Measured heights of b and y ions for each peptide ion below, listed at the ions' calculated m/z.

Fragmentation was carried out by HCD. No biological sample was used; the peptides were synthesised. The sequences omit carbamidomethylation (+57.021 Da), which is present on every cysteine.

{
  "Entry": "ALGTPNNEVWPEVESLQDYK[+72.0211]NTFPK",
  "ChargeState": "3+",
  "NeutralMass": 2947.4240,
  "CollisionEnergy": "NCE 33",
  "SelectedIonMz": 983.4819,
  "mzs": [147.113, 185.128, 242.150, 244.166, 343.198, 391.234, 440.250, 492.282, 606.325, 668.336, 797.379, 806.441, 896.447, 933.960, 969.504, 1026.999, 1082.526, 1084.531, 1212.589, 1308.622, 1325.674, 1407.690, 1412.706, 1541.748, 1640.817, 1769.859, 1866.912],
  "intensities": [17, 14, 31, 100, 11, 31, 3, 15, 35, 3, 8, 26, 29, 4, 34, 3, 44, 67, 54, 23, 16, 3, 24, 15, 6, 2, 6],
  "ion": ["y1", "b2", "b3", "y2", "b4", "y3", "b5", "y4", "y5", "b7", "b8", "y6", "b9", "y15^2", "y7", "y16^2", "b10", "y8", "y9", "b12", "y10", "b13", "y11", "y12", "y13", "y14", "y15"]
}

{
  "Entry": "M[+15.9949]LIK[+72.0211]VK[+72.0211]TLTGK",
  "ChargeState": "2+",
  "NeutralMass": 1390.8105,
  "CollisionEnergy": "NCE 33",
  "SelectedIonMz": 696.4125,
  "mzs": [147.113, 204.134, 261.127, 305.182, 374.211, 418.266, 509.811, 519.314, 566.353, 574.327, 673.395, 719.430, 818.498, 1018.614, 1131.698, 1244.782],
  "intensities": [7, 18, 55, 28, 59, 14, 5, 26, 5, 10, 5, 54, 61, 100, 53, 6],
  "ion": ["y1", "y2", "b2", "y3", "b3", "y4", "y8^2", "y5", "y9^2", "b4", "b5", "y6", "y7", "y8", "y9", "y10"]
}

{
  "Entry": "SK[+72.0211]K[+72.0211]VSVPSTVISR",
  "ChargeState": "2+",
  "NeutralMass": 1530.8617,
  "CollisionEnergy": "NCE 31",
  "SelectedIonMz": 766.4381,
  "mzs": [175.119, 262.151, 288.155, 375.235, 387.224, 474.303, 488.271, 575.351, 579.324, 587.340, 622.864, 662.383, 674.372, 679.382, 722.922, 759.436, 773.440, 858.504, 945.536, 957.525, 1044.605, 1058.573, 1244.721],
  "intensities": [19, 58, 60, 8, 13, 6, 93, 4, 2, 7, 3, 4, 9, 1, 2, 100, 2, 17, 97, 1, 68, 1, 46],
  "ion": ["y1", "y2", "b2", "y3", "b6^2", "y4", "b3", "y5", "b10^2", "b4", "y11^2", "y6", "b5", "b12^2", "y12^2", "y7", "b6", "y8", "y9", "b8", "y10", "b9", "y11"]
}

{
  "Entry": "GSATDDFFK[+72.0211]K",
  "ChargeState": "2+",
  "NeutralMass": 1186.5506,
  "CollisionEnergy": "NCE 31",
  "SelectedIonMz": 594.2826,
  "mzs": [145.061, 147.113, 216.098, 317.146, 347.229, 432.173, 486.737, 494.297, 521.230, 641.366, 756.393, 871.420, 972.467, 1043.504],
  "intensities": [49, 96, 11, 3, 65, 4, 6, 100, 4, 33, 51, 56, 89, 11],
  "ion": ["b2", "y1", "b3", "b4", "y2", "b5", "y7^2", "y3", "b9^2", "y4", "y5", "y6", "y7", "y8"]
}

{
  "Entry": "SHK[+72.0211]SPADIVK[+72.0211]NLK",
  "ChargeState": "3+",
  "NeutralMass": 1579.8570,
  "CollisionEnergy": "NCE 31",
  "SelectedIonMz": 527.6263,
  "mzs": [147.113, 225.098, 260.197, 305.153, 340.672, 374.240, 393.758, 398.185, 425.214, 451.271, 512.246, 574.356, 609.299, 673.424, 717.883, 786.508, 795.363, 901.535, 908.447, 1321.675],
  "intensities": [100, 4, 1, 9, 5, 7, 1, 8, 6, 1, 13, 13, 2, 12, 2, 2, 8, 1, 2, 1],
  "ion": ["y1", "b2", "y2", "b5^2", "b6^2", "y3", "y6^2", "b7^2", "b3", "y7^2", "b4", "y4", "b5", "y5", "b12^2", "y6", "b7", "y7", "b8", "b11"]
}

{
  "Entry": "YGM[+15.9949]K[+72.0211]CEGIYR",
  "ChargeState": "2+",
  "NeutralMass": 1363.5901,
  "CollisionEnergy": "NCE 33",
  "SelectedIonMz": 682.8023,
  "mzs": [175.119, 221.092, 338.182, 368.127, 451.266, 508.288, 568.244, 601.271, 637.330],
  "intensities": [100, 8, 41, 22, 8, 55, 8, 13, 46],
  "ion": ["y1", "b2", "y2", "b3", "y3", "y4", "b4", "y9^2", "y5"]
}

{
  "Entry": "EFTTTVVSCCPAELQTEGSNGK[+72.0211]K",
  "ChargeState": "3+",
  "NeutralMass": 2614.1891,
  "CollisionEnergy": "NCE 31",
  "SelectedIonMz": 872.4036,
  "mzs": [147.113, 277.118, 347.229, 378.166, 404.250, 510.751, 518.293, 567.293, 605.325, 662.347, 679.330, 715.860, 791.389, 795.875, 865.430, 892.437, 1020.496, 1133.580, 1282.544, 1333.659, 1430.712],
  "intensities": [27, 37, 19, 8, 23, 6, 7, 4, 24, 100, 15, 20, 40, 10, 7, 92, 46, 39, 2, 2, 33],
  "ion": ["y1", "b2", "y2", "b3", "y3", "y9^2", "y4", "y10^2", "y5", "y6", "b6", "y13^2", "y7", "y14^2", "b8", "y8", "y9", "y10", "b11", "y12", "y13"]
}

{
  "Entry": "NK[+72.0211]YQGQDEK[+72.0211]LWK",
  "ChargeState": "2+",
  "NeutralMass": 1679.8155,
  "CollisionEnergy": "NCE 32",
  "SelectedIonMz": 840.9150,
  "mzs": [147.113, 315.166, 333.192, 396.188, 446.276, 478.230, 509.764, 606.288, 618.281, 646.392, 663.310, 775.435, 783.894, 890.462, 906.395, 1018.520, 1075.542, 1203.600, 1366.664],
  "intensities": [14, 100, 18, 1, 9, 23, 1, 5, 3, 7, 6, 7, 1, 5, 1, 4, 30, 10, 23],
  "ion": ["y1", "b2", "y2", "b6^2", "y3", "b3", "y7^2", "b4", "b9^2", "y4", "b5", "y5", "y11^2", "y6", "b7", "y7", "y8", "y9", "y10"]
}

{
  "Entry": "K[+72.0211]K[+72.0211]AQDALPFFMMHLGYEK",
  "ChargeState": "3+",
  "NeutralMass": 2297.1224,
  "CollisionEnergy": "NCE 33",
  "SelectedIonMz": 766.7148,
  "mzs": [147.113, 201.123, 401.239, 472.277, 496.240, 578.270, 609.324, 700.331, 715.362, 746.383, 786.399, 845.410, 877.424, 899.483, 1008.464, 1155.533, 1399.654],
  "intensities": [100, 74, 37, 36, 26, 27, 49, 41, 51, 28, 61, 16, 47, 32, 50, 68, 99],
  "ion": ["y1", "b2^2", "b2", "b3", "y4", "y9^2", "y5", "y11^2", "b5", "y6", "b6", "b13^2", "y7", "b7", "y8", "y9", "y11"]
}

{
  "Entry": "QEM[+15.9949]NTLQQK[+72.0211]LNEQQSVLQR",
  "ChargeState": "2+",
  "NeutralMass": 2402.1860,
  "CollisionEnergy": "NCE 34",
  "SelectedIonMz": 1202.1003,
  "mzs": [175.119, 258.108, 303.178, 405.144, 416.262, 602.362, 858.479, 987.522, 1101.565, 1214.649, 1414.765, 1542.823],
  "intensities": [100, 8, 19, 11, 21, 18, 15, 21, 49, 28, 10, 15],
  "ion": ["y1", "b2", "y2", "b3", "y3", "y5", "y7", "y8", "y9", "y10", "y11", "y12"]
}